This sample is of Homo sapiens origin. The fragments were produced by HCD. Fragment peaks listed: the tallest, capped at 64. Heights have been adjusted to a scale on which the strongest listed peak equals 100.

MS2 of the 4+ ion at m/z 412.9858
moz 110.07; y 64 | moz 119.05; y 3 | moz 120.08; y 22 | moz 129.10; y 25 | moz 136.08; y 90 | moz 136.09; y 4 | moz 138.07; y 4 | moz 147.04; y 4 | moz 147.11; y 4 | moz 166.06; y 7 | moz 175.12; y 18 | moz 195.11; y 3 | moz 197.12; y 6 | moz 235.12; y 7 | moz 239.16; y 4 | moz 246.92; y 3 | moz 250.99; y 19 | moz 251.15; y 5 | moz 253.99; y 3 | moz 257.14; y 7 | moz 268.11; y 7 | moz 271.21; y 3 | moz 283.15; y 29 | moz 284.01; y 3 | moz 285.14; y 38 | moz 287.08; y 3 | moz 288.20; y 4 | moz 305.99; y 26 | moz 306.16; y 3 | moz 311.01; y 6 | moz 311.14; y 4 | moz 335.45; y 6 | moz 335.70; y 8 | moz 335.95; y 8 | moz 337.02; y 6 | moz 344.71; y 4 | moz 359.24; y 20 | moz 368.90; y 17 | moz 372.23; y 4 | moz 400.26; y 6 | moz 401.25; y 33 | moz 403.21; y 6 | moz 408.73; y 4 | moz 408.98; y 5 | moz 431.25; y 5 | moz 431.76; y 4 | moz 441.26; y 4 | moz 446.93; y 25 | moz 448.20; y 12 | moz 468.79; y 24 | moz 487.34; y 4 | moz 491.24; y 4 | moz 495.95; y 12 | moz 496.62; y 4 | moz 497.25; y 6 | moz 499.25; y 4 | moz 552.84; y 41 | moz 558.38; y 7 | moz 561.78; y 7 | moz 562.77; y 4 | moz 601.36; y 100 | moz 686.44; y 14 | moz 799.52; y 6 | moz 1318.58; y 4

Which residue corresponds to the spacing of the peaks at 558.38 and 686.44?
With a residue mass of 128.06, glutamine (Q) matches the gap of 128.06.

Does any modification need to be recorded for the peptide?
No reportable modification.

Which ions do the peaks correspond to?
y11++ (601.36), Imm-Y (136.08), Imm-H (110.07), y10++ (552.84), int(FH) (285.14), y11+++ (401.25), a2 (283.15), y12+++ (446.93), y8++ (468.79), Imm-F (120.08), y10+++ (368.90), y6 (686.44), b3 (448.20), y13+++ (495.95), y12++++ isotope (335.70), y12++++ 2nd isotope (335.95), y5 (558.38), int(FH-CO) (257.14), int(HP) (235.12), y7++ (400.26), int(HPPA) (403.21), y12++++ (335.45), y7 (799.52), int(HL) (251.15), precursor-NH3++++ isotope (408.98), y4 (487.34), precursor-NH3++++ (408.73), b2 (311.14), int(PP) (195.11), int(PAH) (306.16)

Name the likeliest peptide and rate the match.
YFHPPAHLQARLKA
Reliability: 0.99